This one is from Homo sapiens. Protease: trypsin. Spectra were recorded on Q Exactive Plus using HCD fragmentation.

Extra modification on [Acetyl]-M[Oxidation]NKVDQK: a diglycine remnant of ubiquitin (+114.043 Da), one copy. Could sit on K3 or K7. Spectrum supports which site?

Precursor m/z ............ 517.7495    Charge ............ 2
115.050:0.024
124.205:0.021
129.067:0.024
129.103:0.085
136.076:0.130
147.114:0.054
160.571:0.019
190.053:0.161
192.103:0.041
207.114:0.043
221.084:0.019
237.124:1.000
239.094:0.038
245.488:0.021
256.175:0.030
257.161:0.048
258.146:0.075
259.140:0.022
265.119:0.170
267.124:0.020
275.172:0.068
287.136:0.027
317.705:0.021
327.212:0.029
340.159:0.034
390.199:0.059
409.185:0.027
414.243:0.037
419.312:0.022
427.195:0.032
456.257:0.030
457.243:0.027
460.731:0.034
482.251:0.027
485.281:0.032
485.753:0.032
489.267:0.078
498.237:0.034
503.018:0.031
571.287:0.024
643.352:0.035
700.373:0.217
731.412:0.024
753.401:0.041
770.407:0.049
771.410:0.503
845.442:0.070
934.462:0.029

K3 accounts for y2 at 275.172, y3 at 390.199 and y4 at 489.267, which K7 cannot do. The modification is on K3: [Acetyl]-M[Oxidation]NK[GG]VDQK.

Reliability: very strong, 99%
Fragment ions: 147.11 (y1), 275.17 (y2), 390.20 (y3), 489.27 (y4), 731.41 (y5), 845.44 (y6), 190.05 (b1), 129.10 (y1-18), 257.16 (y2-18), 258.15 (y2-17), 485.75 (precursor-64^2+)